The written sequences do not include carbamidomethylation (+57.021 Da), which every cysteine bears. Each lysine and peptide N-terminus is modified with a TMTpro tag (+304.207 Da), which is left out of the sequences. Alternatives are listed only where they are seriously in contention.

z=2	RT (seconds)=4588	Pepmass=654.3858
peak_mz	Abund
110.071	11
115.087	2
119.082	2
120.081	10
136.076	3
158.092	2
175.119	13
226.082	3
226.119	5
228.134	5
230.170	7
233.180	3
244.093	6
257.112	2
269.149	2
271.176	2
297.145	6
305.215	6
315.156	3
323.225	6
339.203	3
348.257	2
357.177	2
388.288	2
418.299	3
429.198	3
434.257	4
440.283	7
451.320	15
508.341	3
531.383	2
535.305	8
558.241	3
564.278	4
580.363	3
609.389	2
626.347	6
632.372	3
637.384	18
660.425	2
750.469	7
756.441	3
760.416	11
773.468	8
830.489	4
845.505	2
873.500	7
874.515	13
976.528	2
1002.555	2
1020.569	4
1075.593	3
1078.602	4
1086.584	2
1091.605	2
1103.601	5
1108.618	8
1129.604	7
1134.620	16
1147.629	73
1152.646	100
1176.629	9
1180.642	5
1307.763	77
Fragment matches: 175.12 [y1 +R]; 773.47 [y6]; 874.52 [y7 +T]; 434.26 [b1 +E]; 535.31 [b2 +T]; 760.42 [b4 +PQ]; 873.50 [b5 +L]; 1020.57 [b6 +F]; 158.09 [y1-NH3]; 271.18 [y2-NH3]; 756.44 [y6-NH3]; 1002.56 [b6-H2O]; 845.51 [a5]; 1307.76 [prec]; 120.08 [imm F]; 305.22 [intact tag]
Match: ETPQLFLR
Confidence: 0.99
Precursor error: +0.1 ppm; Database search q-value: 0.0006

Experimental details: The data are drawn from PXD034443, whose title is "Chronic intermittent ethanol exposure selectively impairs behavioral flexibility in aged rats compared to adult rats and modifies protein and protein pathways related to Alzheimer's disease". Species of origin: Rattus norvegicus. The sample: material: hippocampus; time: young adult (8 weeks old at start); tmt mix: ethanol gavage and water gavage rats; fraction: 4. Enzyme used for proteolysis: trypsin. Data were collected on Q Exactive HF.